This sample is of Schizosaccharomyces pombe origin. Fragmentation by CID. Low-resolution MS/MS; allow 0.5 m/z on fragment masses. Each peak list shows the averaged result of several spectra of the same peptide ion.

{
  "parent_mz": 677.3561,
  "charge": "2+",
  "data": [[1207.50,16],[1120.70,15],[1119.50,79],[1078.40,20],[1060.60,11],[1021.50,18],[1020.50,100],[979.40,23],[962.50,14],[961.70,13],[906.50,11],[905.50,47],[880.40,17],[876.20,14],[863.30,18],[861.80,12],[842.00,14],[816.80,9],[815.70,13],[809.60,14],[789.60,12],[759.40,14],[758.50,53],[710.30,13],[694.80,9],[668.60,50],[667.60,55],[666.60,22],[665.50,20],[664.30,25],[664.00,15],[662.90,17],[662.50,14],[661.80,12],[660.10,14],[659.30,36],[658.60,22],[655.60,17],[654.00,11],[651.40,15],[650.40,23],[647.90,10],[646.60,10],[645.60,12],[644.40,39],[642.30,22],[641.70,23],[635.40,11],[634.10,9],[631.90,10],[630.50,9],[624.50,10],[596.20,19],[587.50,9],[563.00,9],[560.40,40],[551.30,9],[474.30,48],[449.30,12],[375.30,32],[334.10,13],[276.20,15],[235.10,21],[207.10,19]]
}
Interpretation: SFVDFNGIVVEK, confident, 99%
PTMs: none
Theoretical neutral mass: 1352.6976 Da
Share of listed intensity explained: 56%
Bonds covered: 11 of 11
From protein: Cytosolic neutral trehalase (ntp1, O42893)
Location: 642-653
Stretches of unproven order: none
Identified fragments: 1020.50 [y9], 1119.50 [y10], 758.50 [y7], 474.30 [y4], 905.50 [y8], 560.40 [y10++], 644.40 [y6], 375.30 [y3], 979.40 [b9], 235.10 [b2], 1078.40 [b10], 207.10 [a2], 596.20 [b5], 1021.50 [y9 iso1], 863.30 [b8-NH3], 880.40 [b8], 1207.50 [b11], 276.20 [y2], 1120.70 [y10 iso1], 759.40 [y7 iso1], 962.50 [b9-NH3], 334.10 [b3], 710.30 [b6], 645.60 [y6 iso1], 449.30 [b4], 906.50 [y8 iso1], 1060.60 [b10-H2O], 587.50 [y5], 634.10 [y11++]